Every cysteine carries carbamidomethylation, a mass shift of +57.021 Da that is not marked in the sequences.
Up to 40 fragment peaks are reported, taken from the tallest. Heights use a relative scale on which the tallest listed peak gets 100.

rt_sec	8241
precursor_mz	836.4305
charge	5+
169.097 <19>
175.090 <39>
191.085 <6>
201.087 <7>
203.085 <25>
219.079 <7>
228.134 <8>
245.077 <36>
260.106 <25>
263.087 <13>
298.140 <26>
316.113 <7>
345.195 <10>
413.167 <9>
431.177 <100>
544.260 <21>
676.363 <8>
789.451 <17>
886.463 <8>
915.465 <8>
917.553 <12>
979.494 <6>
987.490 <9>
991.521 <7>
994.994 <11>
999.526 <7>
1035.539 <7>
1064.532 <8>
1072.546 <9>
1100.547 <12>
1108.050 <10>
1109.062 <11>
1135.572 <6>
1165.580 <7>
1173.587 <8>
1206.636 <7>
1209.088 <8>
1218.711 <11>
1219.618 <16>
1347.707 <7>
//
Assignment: M[Oxidation]AGLGLYGHYVRPHVGTYLDEAITSIKGYLDKVLPAED (leaning, 65%) or MAGLGLYGH[Oxidation]YVRPHVGTYLDEAITSIKGYLDKVLPAED (doubtful, 10%) or MAGLGLYGHYVRPH[Oxidation]VGTYLDEAITSIKGYLDKVLPAED (doubtful, 10%) or another sequence or form (doubtful, 15%)
The doubt is over which residue is modified.
Observed mass: 4177.116 Da
Ion assignments (first sequence): [(431.18, "y(4)"), (245.08, "y(2)-H2O"), (298.14, "internal-PAE"), (544.26, "y(5)"), (169.10, "internal-PA"), (1219.62, "y(11)"), (263.09, "y(2)"), (994.99, "b(18)(2+)"), (413.17, "y(4)-H2O"), (1209.09, "b(22)(2+)"), (228.13, "internal-GLG"), (201.09, "internal-EA"), (316.11, "y(3)-H2O"), (219.08, "b(2)"), (1347.71, "y(12)"), (999.53, "y(9)"), (191.09, "a(2)")]

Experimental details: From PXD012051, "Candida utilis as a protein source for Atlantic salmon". The sample derives from Salmo salar. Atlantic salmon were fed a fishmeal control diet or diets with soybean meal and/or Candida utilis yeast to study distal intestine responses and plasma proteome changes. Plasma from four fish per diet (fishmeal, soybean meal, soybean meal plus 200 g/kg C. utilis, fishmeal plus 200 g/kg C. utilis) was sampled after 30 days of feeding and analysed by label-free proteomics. Recorded for this sample: material: blood plasma. Proteolytic enzyme: trypsin. Instrument: Q Exactive.